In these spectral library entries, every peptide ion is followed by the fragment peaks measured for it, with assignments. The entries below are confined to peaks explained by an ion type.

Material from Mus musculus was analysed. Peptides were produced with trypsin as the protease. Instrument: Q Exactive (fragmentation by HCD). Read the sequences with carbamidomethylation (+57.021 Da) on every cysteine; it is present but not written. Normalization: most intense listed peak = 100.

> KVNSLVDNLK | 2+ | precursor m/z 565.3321
129.102 / 100 [y_1-H2O+], 130.087 / 20 [y_1-NH3+], 147.113 / 27 [y_1+], 260.199 / 5 [y_2+],
297.157 / 5 [int. NSL-H2O], 315.166 / 18 [int. NSL], 374.237 / 8 [y_3+], 489.265 / 7 [y_4+],
588.333 / 9 [y_5+], 902.496 / 26 [y_8+], 1001.562 / 6 [y_9+]
Conf.: 99%

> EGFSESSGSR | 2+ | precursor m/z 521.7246
120.081 / 100 [imm. F], 158.093 / 7 [y_1-NH3+], 159.077 / 3 [a_2+], 169.061 / 12 [b_2-H2O+],
175.119 / 28 [y_1+], 187.071 / 14 [b_2+], 319.172 / 5 [y_3+], 403.161 / 4 [b_4-H2O+],
406.205 / 12 [y_4+], 493.237 / 42 [y_5+], 604.272 / 8 [y_6-H2O+], 622.279 / 20 [y_6+],
691.299 / 6 [y_7-H2O+], 709.311 / 38 [y_7+], 856.383 / 5 [y_8+], 913.408 / 4 [y_9+]
Conf.: 99%

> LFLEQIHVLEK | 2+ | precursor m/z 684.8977
120.081 / 100 [imm. F], 129.102 / 12 [y_1-H2O+], 130.086 / 12 [y_1-NH3+], 147.113 / 16 [y_1+],
209.139 / 10 [int. HV-CO], 215.139 / 11 [int. LE-CO], 233.165 / 94 [a_2+], 237.134 / 13 [int. HV],
243.133 / 12 [int. LE], 251.151 / 8 [int. IH], 258.109 / 6 [int. EQ], 258.145 / 11 [y_2-H2O+],
261.160 / 49 [b_2+], 276.156 / 8 [y_2+], 350.217 / 13 [int. IHV], 371.192 / 12 [int. LEQ],
374.243 / 3 [b_3+], 379.211 / 6 [int. QIH], 389.240 / 12 [y_3+], 488.309 / 10 [y_4+],
508.252 / 10 [int. EQIH], 625.367 / 14 [y_5+], 738.447 / 5 [y_6+], 849.475 / 3 [y_7-NH3+],
963.529 / 3 [b_8-NH3+], 995.553 / 4 [y_8+]
Conf.: 98%

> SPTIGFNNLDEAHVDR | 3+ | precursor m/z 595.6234
120.081 / 40 [imm. F], 157.097 / 35 [a_2+], 175.119 / 100 [y_1+], 185.092 / 37 [b_2+],
268.129 / 41 [b_3-H2O+], 286.141 / 14 [b_3+], 290.146 / 11 [y_2+], 526.271 / 14 [y_4+],
597.307 / 35 [y_5+], 726.352 / 33 [y_6+], 841.371 / 59 [y_7+], 849.421 / 15 [y_15++],
954.472 / 13 [y_8+], 1068.508 / 10 [y_9+]
Conf.: 99%

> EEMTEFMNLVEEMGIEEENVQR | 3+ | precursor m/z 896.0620
120.081 / 33 [imm. F], 175.120 / 48 [y_1+], 231.096 / 20 [a_2+], 241.082 / 24 [b_2-H2O+],
259.092 / 38 [b_2+], 286.148 / 13 [y_2-NH3+], 303.179 / 21 [y_2+], 372.121 / 15 [b_3-H2O+],
393.158 / 12 [int. FMN], 473.170 / 14 [b_4-H2O+], 516.289 / 36 [y_4+], 602.213 / 16 [b_5-H2O+],
645.332 / 38 [y_5+], 774.373 / 55 [y_6+], 885.404 / 18 [y_7-H2O+], 903.415 / 100 [y_7+],
1016.502 / 25 [y_8+], 1073.525 / 91 [y_9+], 1107.451 / 17 [b_9-H2O+], 1125.452 / 14 [b_9+],
1204.568 / 30 [y_10+], 1224.527 / 32 [b_10+], 1333.598 / 15 [y_11+], 1334.596 / 15 [y_11+ iso1],
1462.643 / 28 [y_12+]
Conf.: 99%

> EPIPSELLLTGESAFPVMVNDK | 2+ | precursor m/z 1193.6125
129.102 / 6 [y_1-H2O+], 147.113 / 7 [y_1+], 157.097 / 11 [int. PS-CO], 167.081 / 12 [int. PS-H2O],
169.134 / 9 [int. PV-CO], 185.092 / 15 [int. PS], 197.128 / 15 [int. PV], 199.108 / 13 [a_2+],
209.092 / 10 [b_2-H2O+], 227.102 / 9 [b_2+], 231.116 / 5 [int. VM], 243.134 / 5 [int. EL],
262.140 / 12 [y_2+], 296.124 / 37 [int. PSE-H2O], 314.135 / 54 [int. PSE], 322.176 / 6 [b_3-H2O+],
328.169 / 20 [int. PVM], 330.164 / 6 [int. SEL], 340.189 / 5 [b_3+], 359.156 / 10 [y_3-NH3+],
376.183 / 34 [y_3+], 419.231 / 7 [b_4-H2O+], 427.220 / 70 [int. IPSE], 460.186 / 5 [int. MVND],
475.251 / 27 [y_4+], 506.262 / 9 [b_5-H2O+], 540.303 / 36 [int. PSELL], 606.292 / 38 [y_5+],
656.308 / 14 [int. PVMVND], 688.338 / 5 [y_6-NH3+], 748.388 / 12 [b_7-H2O+], 766.399 / 4 [b_7+],
785.387 / 9 [y_7-NH3+], 802.413 / 100 [y_7+], 861.473 / 5 [b_8-H2O+], 879.486 / 5 [b_8+],
949.481 / 21 [y_8+], 1020.511 / 7 [y_9+], 1107.551 / 15 [y_10+], 1293.618 / 20 [y_12+],
1394.664 / 23 [y_13+], 1507.747 / 15 [y_14+], 1620.838 / 8 [y_15+]
Conf.: 99%